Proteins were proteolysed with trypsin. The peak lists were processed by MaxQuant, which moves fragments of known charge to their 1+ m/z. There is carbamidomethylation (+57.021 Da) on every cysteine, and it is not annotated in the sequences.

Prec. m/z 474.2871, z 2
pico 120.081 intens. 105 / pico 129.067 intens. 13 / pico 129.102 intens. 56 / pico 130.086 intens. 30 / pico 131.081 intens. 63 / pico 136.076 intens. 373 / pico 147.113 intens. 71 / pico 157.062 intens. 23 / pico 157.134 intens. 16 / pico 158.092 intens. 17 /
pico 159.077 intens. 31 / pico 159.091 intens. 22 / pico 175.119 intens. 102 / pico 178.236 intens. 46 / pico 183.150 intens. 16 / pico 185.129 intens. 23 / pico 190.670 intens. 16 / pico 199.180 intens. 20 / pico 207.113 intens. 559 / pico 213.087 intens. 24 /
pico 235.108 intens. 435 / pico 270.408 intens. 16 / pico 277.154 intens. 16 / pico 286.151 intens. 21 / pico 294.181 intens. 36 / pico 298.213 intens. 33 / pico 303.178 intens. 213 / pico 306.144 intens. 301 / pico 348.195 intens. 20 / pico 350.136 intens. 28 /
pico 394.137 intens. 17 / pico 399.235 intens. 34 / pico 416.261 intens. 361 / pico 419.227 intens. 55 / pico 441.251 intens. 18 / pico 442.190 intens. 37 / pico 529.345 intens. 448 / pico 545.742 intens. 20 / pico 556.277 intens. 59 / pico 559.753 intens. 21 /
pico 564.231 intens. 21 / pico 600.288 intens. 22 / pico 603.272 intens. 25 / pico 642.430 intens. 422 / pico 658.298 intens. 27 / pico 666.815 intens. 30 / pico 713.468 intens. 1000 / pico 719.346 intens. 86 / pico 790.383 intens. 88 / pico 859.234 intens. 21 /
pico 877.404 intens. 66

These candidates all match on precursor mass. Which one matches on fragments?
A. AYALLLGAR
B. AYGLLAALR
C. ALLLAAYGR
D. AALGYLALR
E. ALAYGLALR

AYALLLGAR, candidate A. Matching b and y ions: 9 for A, 3 for B, 3 for C, 1 for D and 4 for E.

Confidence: 99%
Peak identities:
  129.067 internal GA
  136.076 immonium Y
  157.134 internal AL-CO
  158.092 y_1-NH3
  175.119 y_1
  185.129 internal AL
  207.113 a_2
  235.108 b_2
  286.151 y_3-NH3
  298.213 internal ALL
  303.178 y_3
  306.144 b_3
  348.195 internal YAL
  399.235 y_4-NH3
  416.261 y_4
  419.227 b_4
  529.345 y_5
  642.430 y_6
  713.468 y_7